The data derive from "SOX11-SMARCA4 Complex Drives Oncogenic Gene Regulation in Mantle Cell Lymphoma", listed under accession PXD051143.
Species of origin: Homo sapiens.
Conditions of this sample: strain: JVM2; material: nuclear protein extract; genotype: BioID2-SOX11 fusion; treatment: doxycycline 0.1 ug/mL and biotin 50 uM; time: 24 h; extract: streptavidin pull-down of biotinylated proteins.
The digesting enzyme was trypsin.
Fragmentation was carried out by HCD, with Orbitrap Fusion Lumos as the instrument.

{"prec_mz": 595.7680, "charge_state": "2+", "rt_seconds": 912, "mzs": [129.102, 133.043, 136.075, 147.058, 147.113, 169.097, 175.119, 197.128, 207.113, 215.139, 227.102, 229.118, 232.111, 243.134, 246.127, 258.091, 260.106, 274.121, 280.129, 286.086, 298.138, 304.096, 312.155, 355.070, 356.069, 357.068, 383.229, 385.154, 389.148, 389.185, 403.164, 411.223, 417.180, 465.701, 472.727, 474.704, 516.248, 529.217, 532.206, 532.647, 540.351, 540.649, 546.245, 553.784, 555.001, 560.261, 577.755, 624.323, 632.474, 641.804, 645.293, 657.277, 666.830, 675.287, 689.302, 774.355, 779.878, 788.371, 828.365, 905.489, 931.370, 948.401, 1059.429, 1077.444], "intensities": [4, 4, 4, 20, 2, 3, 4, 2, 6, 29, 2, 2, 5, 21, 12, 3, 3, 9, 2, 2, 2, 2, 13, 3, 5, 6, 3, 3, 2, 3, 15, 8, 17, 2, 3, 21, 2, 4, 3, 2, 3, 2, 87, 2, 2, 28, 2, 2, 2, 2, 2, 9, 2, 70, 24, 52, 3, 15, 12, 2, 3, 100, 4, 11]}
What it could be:
* LEC[+71.0371]VEPNC[+57.0215]R 90%
Mods: propionamide on C3 and carbamidomethylation on C8
Formula: C47H79N15O17S2
Monoisotopic mass: 1189.5220 Da
Error: -0.4 ppm
Intensity explained: 71%
Cleavages seen: 6 of 8
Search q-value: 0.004
Neutral mass: 1189.521 Da
Ions assigned:
133.043,imm C(cam)
175.119,y1
215.139,a2
227.102,internal EP
229.118,internal VE
243.134,b2
246.127,internal C[+71.0371]V-CO
274.121,internal C[+71.0371]V
286.086,internal EC[+71.0371]-H2O
304.096,internal EC[+71.0371]
385.154,internal EC[+71.0371]V-H2O
389.185,a3
403.164,internal EC[+71.0371]V
417.180,b3
465.701,y7-H2O++
474.704,y7++
516.248,b4
529.217,y4-NH3
532.206,internal EC[+71.0371]VE
546.245,y4
645.293,b5
657.277,y5-H2O
675.287,y5
774.355,y6
931.370,y7-NH3
948.401,y7
1059.429,y8-H2O
1077.444,y8